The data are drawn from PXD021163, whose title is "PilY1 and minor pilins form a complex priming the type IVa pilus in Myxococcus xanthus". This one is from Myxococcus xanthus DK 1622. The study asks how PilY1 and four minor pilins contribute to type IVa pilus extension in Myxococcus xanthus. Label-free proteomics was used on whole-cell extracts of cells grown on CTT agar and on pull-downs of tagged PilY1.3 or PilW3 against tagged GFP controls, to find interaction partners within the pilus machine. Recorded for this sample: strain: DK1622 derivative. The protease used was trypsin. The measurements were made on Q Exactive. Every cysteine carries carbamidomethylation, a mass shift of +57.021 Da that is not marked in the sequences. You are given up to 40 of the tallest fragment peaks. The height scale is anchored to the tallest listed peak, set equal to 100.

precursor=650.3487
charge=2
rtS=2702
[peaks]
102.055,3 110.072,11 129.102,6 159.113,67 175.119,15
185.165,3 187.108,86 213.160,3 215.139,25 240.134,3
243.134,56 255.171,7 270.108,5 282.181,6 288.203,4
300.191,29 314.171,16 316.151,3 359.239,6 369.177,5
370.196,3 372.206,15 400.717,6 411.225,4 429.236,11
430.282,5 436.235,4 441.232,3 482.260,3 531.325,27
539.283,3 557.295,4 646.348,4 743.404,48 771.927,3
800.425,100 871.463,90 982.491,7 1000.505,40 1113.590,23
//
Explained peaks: 175.119 [y1 +R], 288.203 [y2 +L], 359.239 [y3 +A], 531.325 [y5 +TA], 646.348 [y6 +D], 743.404 [y7 +P], 372.206 [y7(2+)], 800.425 [y8 +G], 400.717 [y8(2+)], 871.463 [y9 +A], 436.235 [y9(2+)], 1000.505 [y10 +E], 1113.590 [y11 +L], 187.108 [b2 +SV], 300.191 [b3 +L], 429.236 [b4 +E], 557.295 [b6 +AG], 982.491 [y10-H2O], 282.181 [b3-H2O], 411.225 [b4-H2O], 482.260 [b5-H2O], 539.283 [b6-H2O], 159.113 [a2], 185.165 [int(VL-CO)], 213.160 [int(VL)], 215.139 [int(LE-CO)], 243.134 [int(LE)], 270.108 [int(GPD)], 314.171 [int(LEA)], 102.055 [imm. E]
Candidate: SVLEAGPDTAALR
Probability: 99%
Runners-up: none in contention
Modified residues: none
Chemical formula: C55H94N16O20
Monoisotopic mass: 1298.6830 Da
Backbone bonds with an ion: 10 of 12
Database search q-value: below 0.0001
From protein: Orotidine 5'-phosphate decarboxylase (pyrF, P24220)